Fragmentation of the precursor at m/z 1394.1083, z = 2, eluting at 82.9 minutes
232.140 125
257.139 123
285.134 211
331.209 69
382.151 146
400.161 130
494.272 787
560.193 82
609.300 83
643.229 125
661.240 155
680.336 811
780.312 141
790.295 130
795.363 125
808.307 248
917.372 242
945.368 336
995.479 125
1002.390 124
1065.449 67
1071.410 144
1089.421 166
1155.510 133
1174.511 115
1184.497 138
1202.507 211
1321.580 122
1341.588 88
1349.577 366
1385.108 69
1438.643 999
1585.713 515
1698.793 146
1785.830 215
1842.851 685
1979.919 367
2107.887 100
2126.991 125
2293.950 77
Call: HFDC[Carbamidomethyl]TFHGSIFPWC[Carbamidomethyl]SLDADYVGR (99%)
Mods: carbamidomethylation on C4 and carbamidomethylation on C14 | Elemental formula: C126H171N33O36S2 | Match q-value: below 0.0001 | Order not shown by the fragments: H1-F2, S15-L16, G22-R23
Peak assignments: y2 at 232.14; y3 at 331.21; y4 at 494.27; y5 at 609.30; y6 at 680.34; y7 at 795.36; y9 at 995.48; y10 at 1155.51; y11 at 1341.59; y12 at 1438.64; y13 at 1585.71; y14 at 1698.79; y15 at 1785.83; y16 at 1842.85; y17 at 1979.92; y18 at 2126.99; b2 at 285.13; b3 at 400.16; b4 at 560.19; b5 at 661.24; b6 at 808.31; b7 at 945.37; b8 at 1002.39; b9 at 1089.42; b10 at 1202.51; b11 at 1349.58; b17 at 2107.89; b19 at 2293.95; b3-H2O at 382.15; b5-H2O at 643.23; b6-H2O at 790.30; b9-H2O at 1071.41; b10-H2O at 1184.50; a2 at 257.14; a6 at 780.31; a7 at 917.37; a10 at 1174.51; a11 at 1321.58; prec-H2O^2 at 1385.11

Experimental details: Species of origin: Ovis aries. The sample: strain: hair sheep. Protease: trypsin. The mass spectrometer was Q Exactive Plus.